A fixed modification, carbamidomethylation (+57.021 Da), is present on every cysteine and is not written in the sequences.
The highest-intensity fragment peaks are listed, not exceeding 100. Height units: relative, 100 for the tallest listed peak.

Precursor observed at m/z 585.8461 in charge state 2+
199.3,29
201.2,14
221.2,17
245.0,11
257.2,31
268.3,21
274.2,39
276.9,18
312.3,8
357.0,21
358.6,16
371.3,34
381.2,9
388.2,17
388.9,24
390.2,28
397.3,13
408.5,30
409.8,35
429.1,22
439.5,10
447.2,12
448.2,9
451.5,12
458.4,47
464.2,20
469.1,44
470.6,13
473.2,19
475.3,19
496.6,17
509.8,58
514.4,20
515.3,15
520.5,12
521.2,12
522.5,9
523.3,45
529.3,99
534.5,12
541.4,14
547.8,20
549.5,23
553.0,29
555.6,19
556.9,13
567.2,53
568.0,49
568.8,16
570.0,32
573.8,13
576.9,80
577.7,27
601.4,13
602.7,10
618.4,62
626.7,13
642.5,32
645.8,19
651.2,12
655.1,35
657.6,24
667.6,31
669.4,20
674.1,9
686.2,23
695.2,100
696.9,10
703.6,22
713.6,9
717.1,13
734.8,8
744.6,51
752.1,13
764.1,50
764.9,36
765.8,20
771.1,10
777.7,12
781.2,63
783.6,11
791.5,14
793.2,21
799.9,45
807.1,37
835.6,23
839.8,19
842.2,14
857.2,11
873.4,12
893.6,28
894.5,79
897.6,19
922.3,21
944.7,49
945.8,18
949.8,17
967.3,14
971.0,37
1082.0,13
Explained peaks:
mz,ion
274.2,y2
371.3,y3
458.4,y4
529.3,y5
657.6,y6
744.6,y7
944.7,y9
514.4,b5
642.5,b6
713.6,b7
897.6,b9
783.6,b8-NH3
199.3,a2
576.9,parent-H2O 2+
945.8,y9 13C
Shortlist: {"LLSISQASPVR": "99%"}
Precursor error: +0.7 ppm
Intensity explained: 22%
Neutral mass: 1169.678 Da

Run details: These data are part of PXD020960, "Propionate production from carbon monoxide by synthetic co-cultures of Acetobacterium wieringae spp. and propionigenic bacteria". Species in the dataset: Acetobacterium wieringae and Anaerotignum neopropionicum DSM 3847. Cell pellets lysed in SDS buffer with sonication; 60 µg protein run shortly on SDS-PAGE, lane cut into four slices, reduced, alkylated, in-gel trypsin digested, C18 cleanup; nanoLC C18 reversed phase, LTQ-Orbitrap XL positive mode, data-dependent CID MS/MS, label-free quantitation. Experimental condition: strain: Acetobacterium wieringae strain JM + Anaerotignum neopropionicum DSM 3847; material: cell pellet; treatment: carbon monoxide with 20 mM acetate; medium: basal medium with 1 mM formate, 0.1 g/L yeast extract, 20 mM acetate, CO/N2/CO2 (50:30:20) headspace; time: day 4; extract: SDS lysate, in-gel trypsin digest; fraction: gel slice 1. Protease used: trypsin. Fragmentation mode: CID. Expect fragment mass errors of up to 0.5 m/z.